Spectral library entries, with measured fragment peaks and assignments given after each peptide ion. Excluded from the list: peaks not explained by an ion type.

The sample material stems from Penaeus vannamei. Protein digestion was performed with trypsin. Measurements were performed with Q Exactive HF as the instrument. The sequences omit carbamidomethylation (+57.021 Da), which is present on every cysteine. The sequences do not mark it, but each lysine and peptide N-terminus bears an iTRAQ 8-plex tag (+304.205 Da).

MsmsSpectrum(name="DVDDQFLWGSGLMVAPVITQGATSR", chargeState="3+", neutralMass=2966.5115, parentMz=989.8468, productMz=np.array([1637.782, 1500.800, 1380.676, 1330.711, 1323.655, 1295.651, 1199.674, 1137.568, 1100.604, 1029.567, 1024.484, 1012.533, 932.516, 877.416, 849.421, 833.448, 749.356, 720.360, 634.336, 619.312, 519.305, 515.285, 491.251, 473.251, 434.238, 420.235, 411.258, 388.160, 363.198, 315.167, 310.211, 302.151, 268.165, 262.149, 258.143, 244.107, 231.115, 203.120, 197.129, 175.119, 169.133, 159.091, 104.053]), i=np.array([371, 359, 512, 1742, 966, 355, 2878, 8296, 5894, 10000, 4858, 324, 410, 3213, 312, 1561, 1583, 2106, 1353, 558, 703, 657, 1054, 362, 311, 1705, 362, 462, 545, 373, 401, 497, 347, 362, 320, 520, 636, 288, 1429, 1033, 1255, 8442, 533]), ann=["b12", "y15", "b9", "y13", "b8", "a8", "y12", "b7", "y11", "y10", "b6", "y10-NH3", "y9", "b5", "a5", "y8", "b4", "y7", "b3", "y6", "b2", "y10++", "y5", "y5-H2O", "y4", "b1", "PVIT internal", "WGSG internal", "y3", "GSGL internal", "PVI internal", "GLM internal", "VAP internal", "y2", "SGL internal", "WG internal", "MV internal", "MV-CO internal", "PV internal", "y1", "PV-CO internal", "imm. W", "imm. M"])
Posterior probability: 99%

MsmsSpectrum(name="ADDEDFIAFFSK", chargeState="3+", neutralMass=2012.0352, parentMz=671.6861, productMz=np.array([1181.558, 1110.526, 997.439, 969.445, 903.521, 850.371, 735.345, 685.418, 606.302, 538.348, 491.273, 451.314, 376.249, 305.210, 102.055]), i=np.array([1816, 1587, 9359, 1036, 1767, 10000, 885, 4218, 1582, 7056, 1417, 7415, 1127, 1625, 1752]), ann=["b8", "b7", "b6", "a6", "y5", "b5", "b4", "y3", "b3", "y2", "b2", "y1", "b1", "whole tag", "imm. E"])
Posterior probability: 99%

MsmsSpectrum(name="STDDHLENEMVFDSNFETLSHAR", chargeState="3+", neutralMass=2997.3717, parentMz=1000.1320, productMz=np.array([1423.661, 1276.586, 1161.580, 973.483, 860.400, 813.421, 738.832, 723.344, 684.382, 673.310, 664.300, 608.789, 608.314, 551.770, 487.245, 470.248, 430.705, 175.119, 110.071]), i=np.array([2935, 1792, 1848, 1186, 1889, 1404, 2786, 2243, 1280, 10000, 1102, 3037, 1220, 2273, 1322, 1310, 4110, 4105, 5832]), ann=["y12", "y11", "y10", "b6", "b5", "y7", "b10++", "b4", "y6", "b9++", "b9-H2O++", "b8++", "b3", "b7++", "b6++", "y4", "b5++", "y1", "imm. H"])
Posterior probability: 99%